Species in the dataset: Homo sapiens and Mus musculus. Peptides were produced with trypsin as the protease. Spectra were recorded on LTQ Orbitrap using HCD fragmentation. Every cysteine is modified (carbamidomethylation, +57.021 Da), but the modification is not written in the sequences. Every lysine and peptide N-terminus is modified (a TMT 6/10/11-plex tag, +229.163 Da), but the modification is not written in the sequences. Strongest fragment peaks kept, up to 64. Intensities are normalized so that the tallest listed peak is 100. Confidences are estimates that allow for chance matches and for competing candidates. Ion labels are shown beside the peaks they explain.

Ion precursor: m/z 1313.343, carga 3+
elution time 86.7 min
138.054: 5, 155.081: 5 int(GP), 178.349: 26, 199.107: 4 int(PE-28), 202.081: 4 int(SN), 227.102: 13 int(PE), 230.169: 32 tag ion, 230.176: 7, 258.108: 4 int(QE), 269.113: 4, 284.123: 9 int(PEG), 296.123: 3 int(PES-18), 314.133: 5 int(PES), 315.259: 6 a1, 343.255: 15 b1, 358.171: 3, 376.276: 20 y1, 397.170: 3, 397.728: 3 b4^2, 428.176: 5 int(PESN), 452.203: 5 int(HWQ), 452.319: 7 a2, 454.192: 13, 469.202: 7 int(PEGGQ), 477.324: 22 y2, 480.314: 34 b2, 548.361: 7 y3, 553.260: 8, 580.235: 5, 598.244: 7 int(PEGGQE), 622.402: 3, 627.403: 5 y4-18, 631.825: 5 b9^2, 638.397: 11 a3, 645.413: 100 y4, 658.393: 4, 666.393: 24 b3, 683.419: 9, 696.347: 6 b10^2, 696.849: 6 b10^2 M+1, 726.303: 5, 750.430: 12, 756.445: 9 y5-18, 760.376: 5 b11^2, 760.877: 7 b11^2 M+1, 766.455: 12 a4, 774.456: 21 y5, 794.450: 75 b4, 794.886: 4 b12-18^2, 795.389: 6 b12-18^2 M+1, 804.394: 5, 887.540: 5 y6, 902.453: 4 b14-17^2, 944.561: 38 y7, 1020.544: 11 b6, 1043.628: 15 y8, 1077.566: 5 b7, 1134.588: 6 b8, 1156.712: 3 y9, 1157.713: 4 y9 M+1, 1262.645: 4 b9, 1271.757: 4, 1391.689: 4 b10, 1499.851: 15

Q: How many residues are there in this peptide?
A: It contains 32 residues.

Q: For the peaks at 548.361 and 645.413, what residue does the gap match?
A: The gap equals 97.052 and corresponds to proline (P), which has a residue mass of 97.053.

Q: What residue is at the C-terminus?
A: Lysine, symbol K.

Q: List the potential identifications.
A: {"LHWQPEGGQEQSLTLGPESNSYNLVGLEPATK": "near certain"}

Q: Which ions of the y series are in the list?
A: y1, y2, y3, y4, y5, y6, y7, y8 and y9.

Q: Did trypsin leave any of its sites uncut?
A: No.

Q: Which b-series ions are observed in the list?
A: b1, b2, b3, b4, b6, b7, b8, b9, b10 and b11.